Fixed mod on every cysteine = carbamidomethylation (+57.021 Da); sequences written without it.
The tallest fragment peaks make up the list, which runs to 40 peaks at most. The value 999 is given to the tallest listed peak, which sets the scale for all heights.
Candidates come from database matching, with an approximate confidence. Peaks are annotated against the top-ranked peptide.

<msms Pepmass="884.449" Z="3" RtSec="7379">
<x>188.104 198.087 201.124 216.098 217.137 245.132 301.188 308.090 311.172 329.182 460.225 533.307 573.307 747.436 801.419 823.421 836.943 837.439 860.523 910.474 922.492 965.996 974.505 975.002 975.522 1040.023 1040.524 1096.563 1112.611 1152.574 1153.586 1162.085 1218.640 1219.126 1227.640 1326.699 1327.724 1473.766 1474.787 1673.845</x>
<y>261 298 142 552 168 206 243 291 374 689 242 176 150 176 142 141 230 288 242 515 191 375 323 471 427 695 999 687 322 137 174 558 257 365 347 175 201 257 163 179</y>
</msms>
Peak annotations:
188.104,a2
198.087,b2-H2O
201.124,int VT
216.098,b2
217.137,int LM-CO
245.132,int LM
301.188,a3
311.172,b3-H2O
329.182,b3
460.225,b4
533.307,y5
573.307,b5
747.436,y7
801.419,y14^2
836.943,y15^2
837.439,y15^2 iso1
860.523,y8
910.474,y16^2
965.996,y17-NH3^2
974.505,y17^2
975.002,y17^2 iso1
1040.023,y18^2
1040.524,y18^2 iso1
1096.563,y19^2
1112.611,y10
1153.586,y20-NH3^2
1162.085,y20^2
1218.640,y21^2
1227.640,y11
1326.699,y12
1473.766,y13
Proposed peptides:
1) NTLMLMQFAQFVDHDLTLTGVTR (99%)
Modified residues: none
Elemental formula: C117H187N31O35S2
Bond coverage: 15 of 22
Organism: Ixodes scapularis
Order not shown by the fragments: N1-T2, H14-D15, T17-L18, T19-R23

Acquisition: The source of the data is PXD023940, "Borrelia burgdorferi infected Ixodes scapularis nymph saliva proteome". The sample: organism: Ixodes scapularis; material: saliva. The protein sample was treated with trypsin for digestion. Instrument used: Q Exactive.